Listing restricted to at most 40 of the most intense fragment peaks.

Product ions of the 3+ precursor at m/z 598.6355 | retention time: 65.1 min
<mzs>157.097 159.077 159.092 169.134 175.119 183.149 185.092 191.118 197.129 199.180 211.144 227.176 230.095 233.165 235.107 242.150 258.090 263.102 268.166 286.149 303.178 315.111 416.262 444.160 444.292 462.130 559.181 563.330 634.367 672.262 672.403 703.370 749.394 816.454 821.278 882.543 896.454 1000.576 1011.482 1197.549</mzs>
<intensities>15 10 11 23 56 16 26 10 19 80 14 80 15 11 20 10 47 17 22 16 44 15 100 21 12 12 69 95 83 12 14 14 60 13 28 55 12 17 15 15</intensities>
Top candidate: LLLPC(+57.02)GEDFDAFLQR
Match confidence: 0.99
Modified residues: carbamidomethylation on C5
Monoisotopic mass: 1792.8818 Da
Precursor mass error: +1.6 ppm
Bonds covered: 10 of 14
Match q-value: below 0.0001
Neutral mass: 1792.885 Da
Residues the ladder does not order: L3-C5, G6-E7
Fragment matches:
175.119: y1
183.149: int(LP-CO)
199.180: a2
211.144: int(LP)
227.176: b2
230.095: int(PC(+57.02)-CO)
235.107: int(DF-CO)
242.150: int(LQ)
258.090: int(PC(+57.02))
263.102: int(DF)
286.149: y2-NH3
303.178: y2
315.111: int(PC(+57.02)G)
416.262: y3
462.130: int(C(+57.02)GED)
559.181: int(PC(+57.02)GED)
563.330: y4
634.367: y5
749.394: y6
896.454: y7
1011.482: y8
1197.549: y10

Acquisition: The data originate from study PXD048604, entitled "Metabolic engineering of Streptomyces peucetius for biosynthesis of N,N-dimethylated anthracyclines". Sample species: Streptomyces peucetius subsp. caesius. Digest: trypsin. Mass spectrometer Q Exactive HF, fragmentation HCD.